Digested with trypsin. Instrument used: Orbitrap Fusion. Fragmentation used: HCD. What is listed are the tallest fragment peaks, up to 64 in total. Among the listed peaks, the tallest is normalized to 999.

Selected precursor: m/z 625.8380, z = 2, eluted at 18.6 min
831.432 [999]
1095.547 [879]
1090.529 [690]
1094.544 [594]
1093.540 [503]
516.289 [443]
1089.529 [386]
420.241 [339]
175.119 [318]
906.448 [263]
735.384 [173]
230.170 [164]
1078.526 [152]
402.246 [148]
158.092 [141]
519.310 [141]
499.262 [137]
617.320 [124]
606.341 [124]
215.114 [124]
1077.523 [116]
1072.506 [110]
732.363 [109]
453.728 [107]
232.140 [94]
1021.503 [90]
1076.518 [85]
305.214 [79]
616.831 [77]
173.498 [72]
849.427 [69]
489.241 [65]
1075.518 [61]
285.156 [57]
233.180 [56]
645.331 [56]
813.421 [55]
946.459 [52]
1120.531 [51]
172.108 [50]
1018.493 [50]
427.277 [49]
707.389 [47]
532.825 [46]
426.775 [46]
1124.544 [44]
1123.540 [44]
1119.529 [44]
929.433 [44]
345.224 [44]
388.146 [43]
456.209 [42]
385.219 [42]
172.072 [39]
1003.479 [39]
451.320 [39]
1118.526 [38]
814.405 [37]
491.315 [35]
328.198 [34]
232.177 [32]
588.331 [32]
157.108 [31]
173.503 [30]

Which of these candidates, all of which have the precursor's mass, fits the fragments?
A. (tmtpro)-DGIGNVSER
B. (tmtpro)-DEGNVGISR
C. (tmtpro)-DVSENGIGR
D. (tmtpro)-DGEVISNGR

Result: C, (tmtpro)-DVSENGIGR. For the b and y ions, the match counts are 3 for A, 3 for B, 14 for C and 4 for D.

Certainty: firm
Labelled peaks: {"831.432": "y8", "516.289": "y5", "420.241": "b1", "175.119": "y1", "906.448": "b6", "735.384": "b4", "402.246": "y4", "158.092": "y1-NH3", "519.310": "b2", "499.262": "y5-NH3", "617.320": "p-NH3++", "606.341": "b3", "215.114": "y2-NH3", "732.363": "y7", "232.140": "y2", "305.214": "whole tag", "616.831": "p-H2O++", "849.427": "b5", "285.156": "internal NGI", "645.331": "y6", "813.421": "y8-H2O", "707.389": "a4", "345.224": "y3", "388.146": "internal SENG", "385.219": "y4-NH3", "172.072": "internal NG", "814.405": "y8-NH3", "491.315": "a2", "328.198": "y3-NH3", "588.331": "b3-H2O", "157.108": "y1-H2O"}